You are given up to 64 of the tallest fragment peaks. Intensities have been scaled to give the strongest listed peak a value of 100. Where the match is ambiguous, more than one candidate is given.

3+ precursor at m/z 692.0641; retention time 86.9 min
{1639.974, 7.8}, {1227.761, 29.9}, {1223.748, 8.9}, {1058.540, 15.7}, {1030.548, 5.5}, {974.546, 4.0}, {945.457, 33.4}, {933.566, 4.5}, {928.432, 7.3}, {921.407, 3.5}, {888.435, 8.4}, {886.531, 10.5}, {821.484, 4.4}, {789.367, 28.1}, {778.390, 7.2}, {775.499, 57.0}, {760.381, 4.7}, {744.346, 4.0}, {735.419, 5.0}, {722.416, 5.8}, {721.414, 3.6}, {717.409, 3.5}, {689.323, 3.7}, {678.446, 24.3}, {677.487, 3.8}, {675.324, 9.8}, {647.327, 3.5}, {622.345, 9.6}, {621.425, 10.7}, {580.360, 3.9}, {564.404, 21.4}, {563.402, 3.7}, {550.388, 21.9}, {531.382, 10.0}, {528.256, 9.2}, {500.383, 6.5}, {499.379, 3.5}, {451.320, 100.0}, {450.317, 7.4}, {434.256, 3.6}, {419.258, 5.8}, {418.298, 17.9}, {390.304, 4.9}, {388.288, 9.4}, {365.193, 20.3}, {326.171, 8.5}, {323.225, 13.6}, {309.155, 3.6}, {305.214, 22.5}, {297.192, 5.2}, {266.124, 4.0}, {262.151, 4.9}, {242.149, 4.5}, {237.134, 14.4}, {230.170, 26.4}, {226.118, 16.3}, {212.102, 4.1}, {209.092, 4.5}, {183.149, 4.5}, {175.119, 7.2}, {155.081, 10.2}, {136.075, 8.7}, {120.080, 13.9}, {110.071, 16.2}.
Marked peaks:
y1+ +K[TMTpro] 451.320
y2+ +V 550.388
y3+ +A 621.425
y4+ +G 678.446
y5+ +P 775.499
b2+ +VH 237.134
b3+ +Q 365.193
b4+ +Y 528.256
b5+ +F 675.324
b6+ +N 789.367
b7+ +V 888.435
b8+ +G 945.457
b9+ +L 1058.540
y6-NH3+ 886.531
b8-NH3+ 928.432
a5+ 647.327
a9+ 1030.548
internal PG 155.081
internal QP 226.118
internal IQ 242.149
internal HQ 266.124
immonium H 110.071
immonium F 120.080
immonium Y 136.075
cleaved tag 305.214
Hits:
* VHQYFNVGLIQPGAVK[TMTpro] [very strong]
Modified residues: a TMTpro tag on K16
Mass error: +0.4 ppm
Explained intensity: 62%
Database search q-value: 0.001
Protein: Complement C3 (C3, Q2UVX4)
Species: Bos taurus
Measured neutral mass: 2073.170 Da
Stretches of unproven order: V1-H2, I10-Q11

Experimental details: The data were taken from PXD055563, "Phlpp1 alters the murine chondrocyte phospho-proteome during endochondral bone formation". Organism of origin: Mus musculus. Conditions of this sample: material: chondrocytes; extract: total protein (unenriched); fraction: 07. Digested with trypsin. The mass spectrometer used for acquisition was Orbitrap Fusion Lumos.